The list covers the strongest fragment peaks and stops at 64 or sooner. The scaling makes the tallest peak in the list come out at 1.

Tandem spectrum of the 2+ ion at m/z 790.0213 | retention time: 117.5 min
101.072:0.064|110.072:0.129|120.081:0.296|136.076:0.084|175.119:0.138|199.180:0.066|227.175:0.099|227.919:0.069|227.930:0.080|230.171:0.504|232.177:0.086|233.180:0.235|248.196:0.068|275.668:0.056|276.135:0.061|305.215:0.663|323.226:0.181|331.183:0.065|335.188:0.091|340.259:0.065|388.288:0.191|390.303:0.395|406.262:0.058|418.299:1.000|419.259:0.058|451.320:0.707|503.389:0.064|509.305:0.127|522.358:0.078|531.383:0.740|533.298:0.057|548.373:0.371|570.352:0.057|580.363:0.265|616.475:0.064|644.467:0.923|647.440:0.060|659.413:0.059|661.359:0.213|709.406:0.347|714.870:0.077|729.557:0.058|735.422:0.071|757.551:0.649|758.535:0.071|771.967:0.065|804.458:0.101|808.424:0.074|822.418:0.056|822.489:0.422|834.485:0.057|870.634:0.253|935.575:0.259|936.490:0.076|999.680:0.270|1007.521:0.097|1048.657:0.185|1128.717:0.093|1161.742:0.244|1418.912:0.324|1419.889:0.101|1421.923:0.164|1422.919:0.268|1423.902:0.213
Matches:
  (tmtpro)-ILLLLEEK(tmtpro) [0.99]
Modifications: a TMTpro tag on the N-terminus and a TMTpro tag on K8
Theoretical neutral mass: 1578.0253 Da
Protein's organism: Homo sapiens
Precursor neutral mass: 1578.028 Da
Order not fixed by the main ion series: none
Matched peaks: 199.180 [internal LL-CO] | 227.175 [internal LL] | 305.215 [whole tag] | 340.259 [internal LLL] | 390.303 [a(1)] | 418.299 [b(1)] | 451.320 [y(1)] | 503.389 [a(2)] | 531.383 [b(2)] | 580.363 [y(2)] | 616.475 [a(3)] | 644.467 [b(3)] | 709.406 [y(3)] | 729.557 [a(4)] | 757.551 [b(4)] | 822.489 [y(4)] | 870.634 [b(5)] | 935.575 [y(5)] | 999.680 [b(6)] | 1048.657 [y(6)] | 1128.717 [b(7)] | 1161.742 [y(7)]

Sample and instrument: Sample conditions: organism: Homo sapiens; influenza A virus; strain: A549; material: cells; fraction: F14. Proteins were cut into peptides with trypsin. Precursor fragmentation: HCD.